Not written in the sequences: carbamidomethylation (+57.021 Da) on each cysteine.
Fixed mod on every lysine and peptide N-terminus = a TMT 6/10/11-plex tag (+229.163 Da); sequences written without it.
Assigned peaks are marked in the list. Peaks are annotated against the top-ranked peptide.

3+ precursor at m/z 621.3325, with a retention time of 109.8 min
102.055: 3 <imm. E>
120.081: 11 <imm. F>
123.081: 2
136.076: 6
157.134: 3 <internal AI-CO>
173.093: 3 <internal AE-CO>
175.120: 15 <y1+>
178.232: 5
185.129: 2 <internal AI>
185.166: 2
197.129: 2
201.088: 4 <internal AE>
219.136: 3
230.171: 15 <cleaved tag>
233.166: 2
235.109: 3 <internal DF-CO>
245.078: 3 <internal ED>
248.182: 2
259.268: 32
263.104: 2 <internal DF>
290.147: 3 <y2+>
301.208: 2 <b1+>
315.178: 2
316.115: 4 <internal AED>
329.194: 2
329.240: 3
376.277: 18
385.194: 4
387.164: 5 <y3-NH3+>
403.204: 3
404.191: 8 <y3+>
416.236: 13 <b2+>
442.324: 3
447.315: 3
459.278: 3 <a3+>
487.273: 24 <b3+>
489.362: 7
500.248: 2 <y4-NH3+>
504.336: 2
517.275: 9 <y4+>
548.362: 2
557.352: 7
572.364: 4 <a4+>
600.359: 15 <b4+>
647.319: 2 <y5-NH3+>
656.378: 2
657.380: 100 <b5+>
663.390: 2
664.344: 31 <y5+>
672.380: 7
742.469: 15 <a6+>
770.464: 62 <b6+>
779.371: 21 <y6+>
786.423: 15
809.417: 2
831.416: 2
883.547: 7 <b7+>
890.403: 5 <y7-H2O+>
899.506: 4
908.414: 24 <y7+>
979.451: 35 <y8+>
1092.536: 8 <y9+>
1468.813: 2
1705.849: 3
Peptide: ADAIGLLAEDFLNDR 0.99
Intensity explained: 76% | Cleavages seen: 14 of 14 | Source protein: Protein PhoH2 (ylaK, O07635) | Location: 137-151 | Species: Bacillus subtilis

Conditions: The sample material stems from Bacillus subtilis PY79. The sample: strain: PY79; material: mature spores; extract: high pH reversed-phase peptide fraction; fraction: 3. Proteolytic enzyme: trypsin. Instrument used: Orbitrap Fusion.